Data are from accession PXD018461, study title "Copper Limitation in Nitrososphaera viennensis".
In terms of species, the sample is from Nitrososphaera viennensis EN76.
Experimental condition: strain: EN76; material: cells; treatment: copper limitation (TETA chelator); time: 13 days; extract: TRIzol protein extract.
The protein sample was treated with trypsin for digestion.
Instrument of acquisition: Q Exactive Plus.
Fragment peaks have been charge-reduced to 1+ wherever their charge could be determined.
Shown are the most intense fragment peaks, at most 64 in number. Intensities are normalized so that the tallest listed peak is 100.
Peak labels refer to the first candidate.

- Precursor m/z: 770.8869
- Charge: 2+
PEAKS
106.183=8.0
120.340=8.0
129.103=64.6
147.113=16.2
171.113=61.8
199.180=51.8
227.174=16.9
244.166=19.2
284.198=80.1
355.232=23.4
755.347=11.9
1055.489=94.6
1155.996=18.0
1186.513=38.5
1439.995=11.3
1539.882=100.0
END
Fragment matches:
ion	m/z
y1 +K	147.113
y7	755.347
y11	1055.489
b2 +AV	171.113
b3 +I	284.198
b4 +A	355.232
y1-H2O	129.103
Proposed sequence: AVIAMGGSVAAEYSSK
Chance of being right: 90%
Molecular formula: C66H109N17O23S | Theoretical neutral mass: 1539.7603 Da | Mass error: -0.7 ppm | Intensity explained: 56% | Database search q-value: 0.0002 | Protein match: DNA polymerase sliding clamp (pcn, A0A060HU81) | Protein's organism: Nitrososphaera viennensis | Measured neutral mass: 1539.759 Da | Order not shown by the fragments: A1-V2, G6-V9, A10-S15